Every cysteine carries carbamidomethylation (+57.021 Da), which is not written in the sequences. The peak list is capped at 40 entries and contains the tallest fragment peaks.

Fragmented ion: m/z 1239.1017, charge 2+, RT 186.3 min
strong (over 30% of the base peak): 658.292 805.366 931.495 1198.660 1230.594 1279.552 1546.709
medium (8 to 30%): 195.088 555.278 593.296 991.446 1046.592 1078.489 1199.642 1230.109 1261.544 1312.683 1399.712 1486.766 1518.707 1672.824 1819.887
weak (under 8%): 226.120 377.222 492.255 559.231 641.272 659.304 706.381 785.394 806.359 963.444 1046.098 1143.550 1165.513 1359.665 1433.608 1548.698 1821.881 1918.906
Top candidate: HGSYNVFWSSNPGLPQLTDMVK
Estimated probability: 99%
Molecular formula: C112H165N29O33S | Calculated monoisotopic mass: 2476.1845 Da | Mass error: +1.7 ppm | Share of listed intensity explained: 87% | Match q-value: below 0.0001 | Taxon: Mus musculus | Precursor neutral mass: 2476.189 Da | Order not fixed by the main ion series: H1-G2, S3-N5, P12-G13, P15-Q16, M20-K22
Ion assignments: 931.495 is y(8); 1198.660 is y(11); 1546.709 is b(14); 1279.552 is b(11); 658.292 is b(6); 805.366 is b(7); 1230.594 is precursor-NH3^2+; 991.446 is b(8); 1486.766 is y(14); 1819.887 is y(16); 1672.824 is y(15); 1230.109 is precursor-H2O^2+; 1518.707 is a(14); 555.278 is int(PQLTD); 1312.683 is y(12); 1399.712 is y(13); 1261.544 is b(11)-H2O; 195.088 is b(2); 1078.489 is b(9); 593.296 is y(5); 706.381 is y(6); 963.444 is a(8); 1165.513 is b(10); 559.231 is b(5); 377.222 is y(3); 492.255 is y(4); 226.120 is int(PQ); 1433.608 is b(13); 641.272 is b(6)-NH3

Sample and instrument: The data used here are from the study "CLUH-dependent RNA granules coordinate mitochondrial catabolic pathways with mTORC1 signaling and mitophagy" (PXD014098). Taxon: Mus musculus. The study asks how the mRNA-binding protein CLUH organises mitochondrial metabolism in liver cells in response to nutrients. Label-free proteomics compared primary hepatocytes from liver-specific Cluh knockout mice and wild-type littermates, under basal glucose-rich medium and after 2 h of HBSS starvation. Conditions of this sample: material: primary hepatocytes; genotype: liver-specific Cluh knockout. Digestion of the proteins employed trypsin. Instrument: Q Exactive; fragmentation: HCD.